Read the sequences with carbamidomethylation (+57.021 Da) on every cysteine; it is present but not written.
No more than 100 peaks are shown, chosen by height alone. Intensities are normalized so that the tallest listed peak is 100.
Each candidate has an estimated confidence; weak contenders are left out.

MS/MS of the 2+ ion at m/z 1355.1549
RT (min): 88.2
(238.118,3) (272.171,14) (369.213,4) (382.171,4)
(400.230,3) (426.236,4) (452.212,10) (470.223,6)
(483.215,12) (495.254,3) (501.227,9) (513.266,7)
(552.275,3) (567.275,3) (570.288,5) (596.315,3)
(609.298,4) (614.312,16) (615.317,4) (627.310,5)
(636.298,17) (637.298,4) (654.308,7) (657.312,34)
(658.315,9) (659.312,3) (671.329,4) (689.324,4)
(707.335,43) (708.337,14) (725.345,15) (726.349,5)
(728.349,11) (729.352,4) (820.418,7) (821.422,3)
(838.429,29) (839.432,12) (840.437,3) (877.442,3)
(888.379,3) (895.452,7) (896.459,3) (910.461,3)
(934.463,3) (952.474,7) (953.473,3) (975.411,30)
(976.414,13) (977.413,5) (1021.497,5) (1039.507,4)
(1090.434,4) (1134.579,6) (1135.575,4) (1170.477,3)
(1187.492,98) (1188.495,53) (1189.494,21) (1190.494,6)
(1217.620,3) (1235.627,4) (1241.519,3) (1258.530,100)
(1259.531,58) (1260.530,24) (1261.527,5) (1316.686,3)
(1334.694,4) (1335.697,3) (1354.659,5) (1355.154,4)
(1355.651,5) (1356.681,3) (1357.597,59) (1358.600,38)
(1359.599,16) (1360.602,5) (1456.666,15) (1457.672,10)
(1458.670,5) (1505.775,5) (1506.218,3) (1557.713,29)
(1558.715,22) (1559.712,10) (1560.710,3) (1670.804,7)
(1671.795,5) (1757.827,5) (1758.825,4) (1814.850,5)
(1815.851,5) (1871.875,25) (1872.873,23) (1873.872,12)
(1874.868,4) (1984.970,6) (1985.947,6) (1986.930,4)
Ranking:
1. [Gln->pyro-Glu]-QITSGPSAIGGSITVVAPDSCAPCQPR	firm, 99%
Mods: cyclisation to pyroglutamate on the N-terminus; Matched intensity: 89%; Cleavages seen: 20 of 26; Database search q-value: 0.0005; Protein match: Keratin, type II cuticular Hb5 (KRT85, P78386); Position in protein: 466-492; Measured neutral mass: 2708.295 Da
Interpreted peaks: 1258.530 -> y11; 1187.492 -> y10; 1357.597 -> y12; 1259.531 -> y11 isotope; 1188.495 -> y10 isotope; 707.335 -> b8-H2O; 1358.600 -> y12 isotope; 657.312 -> y5; 975.411 -> y8; 1557.713 -> y14; 838.429 -> b9; 1871.875 -> y18; 1260.530 -> y11 2nd isotope; 1872.873 -> y18 isotope; 1558.715 -> y14 isotope; 1189.494 -> y10 2nd isotope; 636.298 -> b7-H2O; 1359.599 -> y12 2nd isotope; 725.345 -> b8; 1456.666 -> y13; 708.337 -> b8-H2O isotope; 272.171 -> y2; 976.414 -> y8 isotope; 1873.872 -> y18 2nd isotope; 839.432 -> b9 isotope; 728.349 -> y6; 1559.712 -> y14 2nd isotope; 1457.672 -> y13 isotope; 452.212 -> b5-H2O; 658.315 -> y5 isotope; 654.308 -> b7; 1670.804 -> y15; 895.452 -> b10; 952.474 -> b11; 820.418 -> b9-H2O; 470.223 -> b5; 1134.579 -> b13-H2O; 1984.970 -> y19; 1190.494 -> y10 3rd isotope; 1355.651 -> precursor 2+ isotope; 1021.497 -> b12-H2O; 1261.527 -> y11 3rd isotope; 1671.795 -> y15 isotope; 1360.602 -> y12 3rd isotope; 726.349 -> b8 isotope; 1505.775 -> b17-NH3; 977.413 -> y8 2nd isotope; 1814.850 -> y17; 1458.670 -> y13 2nd isotope; 1757.827 -> y16; 1815.851 -> y17 isotope; 369.213 -> internal PSAI; 1355.154 -> precursor 2+; 1334.694 -> b15-H2O; 637.298 -> b7-H2O isotope; 426.236 -> internal PSAIG; 1235.627 -> b14-H2O; 1039.507 -> b12; 1090.434 -> y9; 1874.868 -> y18 3rd isotope; 1135.575 -> b13-H2O isotope; 729.352 -> y6 isotope; 1758.825 -> y16 isotope; 896.459 -> b10 isotope; 821.422 -> b9-H2O isotope; 567.275 -> b6; 1560.710 -> y14 3rd isotope; 953.473 -> b11 isotope; 934.463 -> b11-H2O; 840.437 -> b9 2nd isotope; 888.379 -> y7; 1335.697 -> b15-H2O isotope; 400.230 -> y3; 877.442 -> b10-H2O

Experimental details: The material is from Homo sapiens. Sample conditions: material: hair. The protein sample was treated with trypsin for digestion. Run on Q Exactive, fragmented with HCD.